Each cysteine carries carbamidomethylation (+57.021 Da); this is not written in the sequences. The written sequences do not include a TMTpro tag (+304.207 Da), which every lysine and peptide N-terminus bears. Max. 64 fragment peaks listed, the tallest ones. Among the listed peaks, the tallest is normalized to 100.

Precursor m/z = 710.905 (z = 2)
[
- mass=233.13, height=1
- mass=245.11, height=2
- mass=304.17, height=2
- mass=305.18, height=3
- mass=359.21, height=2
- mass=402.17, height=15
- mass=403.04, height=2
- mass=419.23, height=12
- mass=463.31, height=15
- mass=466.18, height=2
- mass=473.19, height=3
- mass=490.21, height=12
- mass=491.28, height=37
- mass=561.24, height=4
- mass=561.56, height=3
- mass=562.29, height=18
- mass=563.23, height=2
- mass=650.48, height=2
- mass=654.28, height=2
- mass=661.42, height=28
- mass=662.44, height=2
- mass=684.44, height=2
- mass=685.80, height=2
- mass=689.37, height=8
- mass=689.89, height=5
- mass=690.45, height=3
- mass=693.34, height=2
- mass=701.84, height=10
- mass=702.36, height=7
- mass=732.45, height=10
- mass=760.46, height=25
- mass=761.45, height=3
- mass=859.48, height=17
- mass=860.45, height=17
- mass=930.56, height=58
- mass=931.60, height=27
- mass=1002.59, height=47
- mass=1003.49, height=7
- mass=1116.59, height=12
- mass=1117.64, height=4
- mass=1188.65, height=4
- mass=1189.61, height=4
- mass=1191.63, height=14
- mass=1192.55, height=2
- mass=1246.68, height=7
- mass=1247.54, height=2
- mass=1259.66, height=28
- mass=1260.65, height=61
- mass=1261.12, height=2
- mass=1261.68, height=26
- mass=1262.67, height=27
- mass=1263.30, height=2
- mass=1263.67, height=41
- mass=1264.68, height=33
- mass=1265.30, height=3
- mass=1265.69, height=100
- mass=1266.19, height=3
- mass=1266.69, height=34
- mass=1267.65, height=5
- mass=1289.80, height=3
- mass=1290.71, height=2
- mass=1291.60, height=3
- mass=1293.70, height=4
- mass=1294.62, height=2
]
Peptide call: WAVAQAAPFR
Match probability: 99%
Monoisotopic mass: 1419.7948 Da | Bond coverage: 8 of 9 | Protein: Putative secreted protein (KY5_0172, A0A291Q0G6) | Location: 152-161 | Species: Streptomyces formicae | Measured neutral mass: 1419.795 Da | Order not fixed by the main ion series: P8-F9
Peak assignments:
[
- mass=233.13, height=1 [?]
- mass=245.11, height=2 [?]
- mass=304.17, height=2 [y2-H2O]
- mass=305.18, height=3 [y2-NH3]
- mass=359.21, height=2 [?]
- mass=402.17, height=15 [y3-NH3]
- mass=403.04, height=2 [y3-NH3 iso1]
- mass=419.23, height=12 [y3]
- mass=463.31, height=15 [a1]
- mass=466.18, height=2 [?]
- mass=473.19, height=3 [y4-NH3]
- mass=490.21, height=12 [y4]
- mass=491.28, height=37 [b1]
- mass=561.24, height=4 [y5]
- mass=561.56, height=3 [?]
- mass=562.29, height=18 [b2]
- mass=563.23, height=2 [b2 iso1]
- mass=650.48, height=2 [?]
- mass=654.28, height=2 [?]
- mass=661.42, height=28 [b3]
- mass=662.44, height=2 [b3 iso1]
- mass=684.44, height=2 [?]
- mass=685.80, height=2 [?]
- mass=689.37, height=8 [y6]
- mass=689.89, height=5 [?]
- mass=690.45, height=3 [?]
- mass=693.34, height=2 [?]
- mass=701.84, height=10 [p-H2O²⁺]
- mass=702.36, height=7 [?]
- mass=732.45, height=10 [b4]
- mass=760.46, height=25 [y7]
- mass=761.45, height=3 [y7 iso1]
- mass=859.48, height=17 [y8]
- mass=860.45, height=17 [?]
- mass=930.56, height=58 [y9]
- mass=931.60, height=27 [?]
- mass=1002.59, height=47 [b7]
- mass=1003.49, height=7 [b7 iso1]
- mass=1116.59, height=12 [?]
- mass=1117.64, height=4 [?]
- mass=1188.65, height=4 [?]
- mass=1189.61, height=4 [?]
- mass=1191.63, height=14 [?]
- mass=1192.55, height=2 [?]
- mass=1246.68, height=7 [b9]
- mass=1247.54, height=2 [b9 iso1]
- mass=1259.66, height=28 [?]
- mass=1260.65, height=61 [?]
- mass=1261.12, height=2 [?]
- mass=1261.68, height=26 [?]
- mass=1262.67, height=27 [?]
- mass=1263.30, height=2 [?]
- mass=1263.67, height=41 [?]
- mass=1264.68, height=33 [?]
- mass=1265.30, height=3 [?]
- mass=1265.69, height=100 [?]
- mass=1266.19, height=3 [?]
- mass=1266.69, height=34 [?]
- mass=1267.65, height=5 [?]
- mass=1289.80, height=3 [?]
- mass=1290.71, height=2 [?]
- mass=1291.60, height=3 [?]
- mass=1293.70, height=4 [?]
- mass=1294.62, height=2 [?]
]

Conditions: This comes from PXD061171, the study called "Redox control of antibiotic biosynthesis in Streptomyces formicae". The sample analysed here came from Streptomyces formicae. Sample conditions: material: whole-cell biomass; medium: SFM agar; time: 5 days growth. The protein sample was treated with trypsin for digestion. The mass spectrometer used was Orbitrap Eclipse, with CID as the fragmentation method. Expect fragment mass errors of up to 0.5 m/z.